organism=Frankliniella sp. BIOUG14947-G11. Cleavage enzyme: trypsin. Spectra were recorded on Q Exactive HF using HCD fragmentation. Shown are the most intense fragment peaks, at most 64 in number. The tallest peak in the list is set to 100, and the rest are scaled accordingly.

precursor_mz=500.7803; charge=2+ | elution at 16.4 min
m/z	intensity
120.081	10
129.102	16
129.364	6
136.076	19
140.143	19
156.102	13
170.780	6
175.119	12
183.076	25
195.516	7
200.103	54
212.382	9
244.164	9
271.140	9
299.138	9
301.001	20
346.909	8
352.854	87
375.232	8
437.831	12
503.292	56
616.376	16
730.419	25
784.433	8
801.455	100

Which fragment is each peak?
175.119: y1, 183.076: b2-NH3, 200.103: b2, 271.140: b3, 375.232: y2, 503.292: y4, 616.376: y5, 730.419: y6, 784.433: y7-NH3, 801.455: y7

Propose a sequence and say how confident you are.
AQANLGAK[+72.0211]R (confidence 90%)

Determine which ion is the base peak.
What appears at m/z 801.455 is y7, namely the last 7 residues (ANLGAKR), charge 1+.

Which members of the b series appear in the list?
b2 and b3.